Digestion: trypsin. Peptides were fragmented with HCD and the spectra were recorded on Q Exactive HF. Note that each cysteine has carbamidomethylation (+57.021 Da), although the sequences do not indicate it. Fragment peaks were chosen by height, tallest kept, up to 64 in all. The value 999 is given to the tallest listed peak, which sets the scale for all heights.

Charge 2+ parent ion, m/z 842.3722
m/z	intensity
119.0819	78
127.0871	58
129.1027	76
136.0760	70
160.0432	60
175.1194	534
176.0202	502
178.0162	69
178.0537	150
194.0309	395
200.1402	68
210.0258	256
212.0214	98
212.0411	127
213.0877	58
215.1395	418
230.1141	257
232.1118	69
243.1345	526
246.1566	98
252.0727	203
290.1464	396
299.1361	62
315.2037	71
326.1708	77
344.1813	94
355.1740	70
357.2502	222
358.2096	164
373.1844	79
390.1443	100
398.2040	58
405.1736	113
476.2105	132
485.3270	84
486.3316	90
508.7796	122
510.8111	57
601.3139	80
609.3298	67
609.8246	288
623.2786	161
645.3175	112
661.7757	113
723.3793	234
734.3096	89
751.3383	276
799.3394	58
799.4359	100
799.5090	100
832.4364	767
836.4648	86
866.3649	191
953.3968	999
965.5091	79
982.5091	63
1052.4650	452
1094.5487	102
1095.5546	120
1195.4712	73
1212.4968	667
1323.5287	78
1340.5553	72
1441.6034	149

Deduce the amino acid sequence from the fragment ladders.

For precursor m/z 842.3722 and charge 2+: neutral mass 1682.730 Da.

y ladder, read from the C-terminal end, beginning with water plus a proton (19.018):
y1 175.1194: +156.1016 = R
y2 290.1464: +115.0270 = D
y3 405.1736: +115.0272 = D
y4 476.2105: +71.0369 = A
y5 623.2786: +147.0681 = F
y6 751.3383: +128.0597 = Q
y7 866.3649: +115.0266 = D
y8 953.3968: +87.0319 = S
y9 1052.4650: +99.0682 = V
y10 1212.4968: +160.0318 = C(+57.02)
y11 1340.5553: +128.0585 = Q
y12 1441.6034: +101.0481 = T
Going from the last y ion to the whole peptide (MH+): 242.13 = maybe E + L/I, or K + N; order not shown

Starting from a proton (1.007), the b series reads from the N-terminus:
b2 243.1345: +242.1272 = maybe E + L/I, or K + N; order not shown
b3 344.1813: +101.0468 = T

Result: <242.1272>TQCVSDQFADDR, incomplete where a mass is shown.

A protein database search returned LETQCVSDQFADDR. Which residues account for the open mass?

- LE: calculated 242.127, observed 242.1272
The whole peptide comes to 1682.721 Da, against 1682.730 measured.

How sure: 99%
Peaks accounted for: y1 175.1194, y2 290.1464, y3 405.1736, y4 476.2105, y5 623.2786, y6 751.3383, y7 866.3649, y8 953.3968, y9 1052.4650, y10 1212.4968, y11 1340.5553, y12 1441.6034, b2 243.1345, b3 344.1813, y6-NH3 734.3096, y10-NH3 1195.4712, y11-NH3 1323.5287, y11-H2O^2+ 661.7757, b3-H2O 326.1708, a2 215.1395, int(TQ) 230.1141, int(TQC) 390.1443